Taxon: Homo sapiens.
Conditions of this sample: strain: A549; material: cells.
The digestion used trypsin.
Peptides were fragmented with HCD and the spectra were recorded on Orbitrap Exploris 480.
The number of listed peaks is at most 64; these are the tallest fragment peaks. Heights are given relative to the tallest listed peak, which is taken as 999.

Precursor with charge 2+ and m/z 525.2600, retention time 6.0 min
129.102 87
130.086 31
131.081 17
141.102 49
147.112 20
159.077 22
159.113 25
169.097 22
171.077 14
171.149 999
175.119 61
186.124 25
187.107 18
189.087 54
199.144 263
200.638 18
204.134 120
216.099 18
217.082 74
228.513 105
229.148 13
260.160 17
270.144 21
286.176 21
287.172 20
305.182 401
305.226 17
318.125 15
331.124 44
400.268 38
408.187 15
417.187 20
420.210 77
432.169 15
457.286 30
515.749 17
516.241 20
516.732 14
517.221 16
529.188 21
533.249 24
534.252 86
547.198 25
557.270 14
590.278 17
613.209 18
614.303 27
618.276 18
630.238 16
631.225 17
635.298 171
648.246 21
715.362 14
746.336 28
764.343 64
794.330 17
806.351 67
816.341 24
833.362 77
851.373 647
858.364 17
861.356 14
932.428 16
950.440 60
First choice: VVSETNDTK(cam) (confidence 0.75) or other (confidence 0.25)
Precursor neutral mass: 1048.505 Da
Fragment assignments: a2 171.149, y1-H2O 186.124, y1-NH3 187.107, internal SE-CO 189.087, b2 199.144, y1 204.134, internal TN 216.099, internal SE 217.082, b3 286.176, y2-H2O 287.172, y2 305.182, internal TND 331.124, y7-H2O²⁺ 417.187, y3 420.210, internal SETN 432.169, y4-H2O 516.241, y4-NH3 517.221, y4 534.252, y5-NH3 618.276, y5 635.298, y6-H2O 746.336, y6 764.343, y7-H2O 833.362, y7 851.373, y8-H2O 932.428, y8 950.440